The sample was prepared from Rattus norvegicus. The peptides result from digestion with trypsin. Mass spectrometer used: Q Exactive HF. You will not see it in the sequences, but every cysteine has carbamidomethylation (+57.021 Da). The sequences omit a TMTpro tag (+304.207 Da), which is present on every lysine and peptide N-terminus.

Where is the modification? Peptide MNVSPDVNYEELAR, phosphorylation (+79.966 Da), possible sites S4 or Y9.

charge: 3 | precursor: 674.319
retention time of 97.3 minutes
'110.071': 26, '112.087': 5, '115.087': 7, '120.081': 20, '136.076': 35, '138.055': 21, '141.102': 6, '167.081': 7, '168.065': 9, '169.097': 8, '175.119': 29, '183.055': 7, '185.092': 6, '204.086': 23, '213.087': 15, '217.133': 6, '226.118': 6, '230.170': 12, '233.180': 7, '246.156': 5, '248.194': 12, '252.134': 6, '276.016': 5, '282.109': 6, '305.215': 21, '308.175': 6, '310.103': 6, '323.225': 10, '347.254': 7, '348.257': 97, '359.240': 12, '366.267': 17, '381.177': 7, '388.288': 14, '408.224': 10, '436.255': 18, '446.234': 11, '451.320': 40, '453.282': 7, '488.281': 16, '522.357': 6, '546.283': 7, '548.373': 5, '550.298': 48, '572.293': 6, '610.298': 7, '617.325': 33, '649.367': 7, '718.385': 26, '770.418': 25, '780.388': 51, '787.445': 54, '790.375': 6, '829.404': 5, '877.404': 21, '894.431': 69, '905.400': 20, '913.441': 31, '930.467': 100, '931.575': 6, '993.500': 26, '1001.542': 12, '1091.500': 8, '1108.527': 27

The modification is placed on S4, which gives MNVS[+79.9663]PDVNYEELAR. The ion evidence from y6 at 780.388, y7 at 894.431 and y9 at 1108.527 matches a modified S4 and not a modification on Y9.

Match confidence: almost certain
Ion assignments:
- 930.47: b6-H3PO4
- 894.43: y7
- 780.39: y6
- 550.30: b2
- 136.08: immonium Y
- 617.33: y5
- 175.12: y1
- 1108.53: y9
- 718.39: b4-H3PO4
- 993.50: y8
- 305.22: cleaved tag
- 877.40: y7-NH3
- 436.26: b1
- 488.28: y4
- 213.09: internal PD
- 359.24: y3
- 1091.50: y9-NH3
- 649.37: b3
- 185.09: internal PD-CO
- 246.16: y2
- 112.09: immonium R-NH3